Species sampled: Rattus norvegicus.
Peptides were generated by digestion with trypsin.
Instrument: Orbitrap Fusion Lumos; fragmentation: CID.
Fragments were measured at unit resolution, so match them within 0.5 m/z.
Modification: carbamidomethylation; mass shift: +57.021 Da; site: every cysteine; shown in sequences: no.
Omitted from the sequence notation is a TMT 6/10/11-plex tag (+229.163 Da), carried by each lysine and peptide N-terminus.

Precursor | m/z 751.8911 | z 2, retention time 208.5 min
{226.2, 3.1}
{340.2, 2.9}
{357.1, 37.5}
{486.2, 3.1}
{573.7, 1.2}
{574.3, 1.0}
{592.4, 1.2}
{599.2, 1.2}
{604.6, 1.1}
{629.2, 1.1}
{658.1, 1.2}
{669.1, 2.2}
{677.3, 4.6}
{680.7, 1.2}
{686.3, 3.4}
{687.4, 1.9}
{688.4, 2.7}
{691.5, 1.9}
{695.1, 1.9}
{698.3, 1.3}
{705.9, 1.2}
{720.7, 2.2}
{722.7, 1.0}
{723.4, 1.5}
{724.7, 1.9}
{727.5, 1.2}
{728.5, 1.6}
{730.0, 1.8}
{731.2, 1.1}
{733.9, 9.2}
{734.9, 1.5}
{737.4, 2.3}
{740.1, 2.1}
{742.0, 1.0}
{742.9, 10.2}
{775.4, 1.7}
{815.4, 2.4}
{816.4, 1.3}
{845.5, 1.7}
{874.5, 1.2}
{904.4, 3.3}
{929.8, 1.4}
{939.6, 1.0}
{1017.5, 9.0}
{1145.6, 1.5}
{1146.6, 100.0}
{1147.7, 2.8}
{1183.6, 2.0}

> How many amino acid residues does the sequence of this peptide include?
11 amino acid residues.

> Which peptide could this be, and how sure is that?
{"EDTLSELEPQL": 0.99}

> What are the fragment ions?
357.1 = y3 | 486.2 = y4 | 815.4 = y7 | 688.4 = b4 | 904.4 = b6 | 1017.5 = b7 | 1146.6 = b8 | 340.2 = y3-NH3 | 742.9 = parent-H2O^2+ | 816.4 = y7 M+1 | 1147.7 = b8 M+1